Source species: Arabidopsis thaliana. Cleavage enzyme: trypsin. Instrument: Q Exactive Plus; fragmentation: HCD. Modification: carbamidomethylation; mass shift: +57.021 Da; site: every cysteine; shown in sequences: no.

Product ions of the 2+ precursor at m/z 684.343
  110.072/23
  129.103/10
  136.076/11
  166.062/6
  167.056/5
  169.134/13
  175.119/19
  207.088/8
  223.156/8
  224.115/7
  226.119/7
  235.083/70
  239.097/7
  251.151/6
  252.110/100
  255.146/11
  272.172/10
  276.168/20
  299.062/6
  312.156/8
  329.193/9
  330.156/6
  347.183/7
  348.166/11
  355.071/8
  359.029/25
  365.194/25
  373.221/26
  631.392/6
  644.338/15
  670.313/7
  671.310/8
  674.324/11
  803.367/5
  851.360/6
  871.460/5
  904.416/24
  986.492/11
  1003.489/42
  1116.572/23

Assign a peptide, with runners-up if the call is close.
NHIVTEWDTPR (0.90)

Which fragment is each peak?
| m/z | ion |
|---|---|
| 252.110 | b2 |
| 235.083 | b2-NH3 |
| 1003.489 | y8 |
| 373.221 | y3 |
| 365.194 | b3 |
| 904.416 | y7 |
| 1116.572 | y9 |
| 110.072 | H immonium |
| 175.119 | y1 |
| 674.324 | y5 |
| 348.166 | b3-NH3 |
| 255.146 | y2-NH3 |
| 272.172 | y2 |
| 223.156 | int. HI-CO |
| 224.115 | a2 |
| 347.183 | b3-H2O |
| 251.151 | int. HI |
| 803.367 | y6 |

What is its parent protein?
Glycolate oxidase 2 (GLO2, Q9LRS0), residues 352 to 362 (not unique: other genes encoding it, 3).

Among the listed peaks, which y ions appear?
y1, y2, y3, y5, y6, y7, y8 and y9.

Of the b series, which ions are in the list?
b2 and b3.

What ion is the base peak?
m/z 252.110 is b2: the first 2 residues (NH), charge 1+.